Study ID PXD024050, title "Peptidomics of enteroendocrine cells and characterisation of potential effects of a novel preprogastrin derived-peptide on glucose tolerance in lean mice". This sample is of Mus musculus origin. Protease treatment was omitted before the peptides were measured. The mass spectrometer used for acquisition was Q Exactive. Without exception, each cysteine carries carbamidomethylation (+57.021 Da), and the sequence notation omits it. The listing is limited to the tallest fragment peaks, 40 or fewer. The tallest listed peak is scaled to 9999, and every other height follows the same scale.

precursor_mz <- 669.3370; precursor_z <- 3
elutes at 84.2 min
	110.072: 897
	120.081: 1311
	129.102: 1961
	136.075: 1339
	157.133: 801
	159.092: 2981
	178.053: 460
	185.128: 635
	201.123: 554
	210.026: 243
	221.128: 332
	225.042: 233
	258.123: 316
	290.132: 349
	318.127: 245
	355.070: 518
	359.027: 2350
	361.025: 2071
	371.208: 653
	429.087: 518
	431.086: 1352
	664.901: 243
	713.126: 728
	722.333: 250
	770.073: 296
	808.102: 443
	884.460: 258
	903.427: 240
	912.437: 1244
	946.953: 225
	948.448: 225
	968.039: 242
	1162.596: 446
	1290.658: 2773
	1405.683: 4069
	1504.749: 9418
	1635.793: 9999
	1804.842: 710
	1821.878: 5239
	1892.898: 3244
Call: LAWMVDQTELCRLRSQ [very likely, 90%]
Mods: only the fixed ones
Calculated monoisotopic mass: 2004.9874 Da
Mass error: +0.9 ppm
Share of listed intensity explained: 70%
Bonds covered: 7 of 15
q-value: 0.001
Protein: Gastric inhibitory polypeptide (Gip, P48756)
Position in protein: 129-144
Species: Mus musculus
Fragment ions: a2 157.133; imm(W) 159.092; b2 185.128; internal-AW 258.123; internal-WM-28 290.132; internal-WM 318.127; b3 371.208; y15^2 946.953; y9 1162.596; y10 1290.658; y11 1405.683; y12 1504.749; y13 1635.793; y14-17 1804.842; y14 1821.878; y15 1892.898